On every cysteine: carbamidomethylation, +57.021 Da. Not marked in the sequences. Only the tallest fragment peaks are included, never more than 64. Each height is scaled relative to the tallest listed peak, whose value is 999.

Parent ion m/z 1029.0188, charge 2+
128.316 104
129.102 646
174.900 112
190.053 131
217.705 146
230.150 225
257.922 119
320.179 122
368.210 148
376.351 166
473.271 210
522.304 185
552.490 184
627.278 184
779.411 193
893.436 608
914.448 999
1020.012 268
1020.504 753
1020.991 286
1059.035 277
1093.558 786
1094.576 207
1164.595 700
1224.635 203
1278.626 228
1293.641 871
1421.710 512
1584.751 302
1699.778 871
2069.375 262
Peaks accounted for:
* 230.150 = b2
* 473.271 = b4
* 522.304 = y4
* 779.411 = y6
* 893.436 = b7
* 914.448 = y15++
* 1020.012 = prec-H2O++
* 1020.504 = prec-NH3++
* 1093.558 = y9
* 1164.595 = y10
* 1278.626 = b11
* 1293.641 = y11
* 1421.710 = y12
* 1584.751 = y13
* 1699.778 = y14
Rank 1: TKKDYQEASNLEQFVTR
Match probability: 99%
PTMs: none
Chemical formula: C89H141N25O31
Calculated monoisotopic mass: 2056.0225 Da
Explained intensity: 70%
Bonds covered: 9 of 16
Protein match: N-terminal EF-hand calcium-binding protein 1 (NECAB1, Q8N987)
Position in protein: 117-133
Observed mass: 2056.023 Da

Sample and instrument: This sample is of Homo sapiens origin. Digest: trypsin. Which fragmentation method? HCD.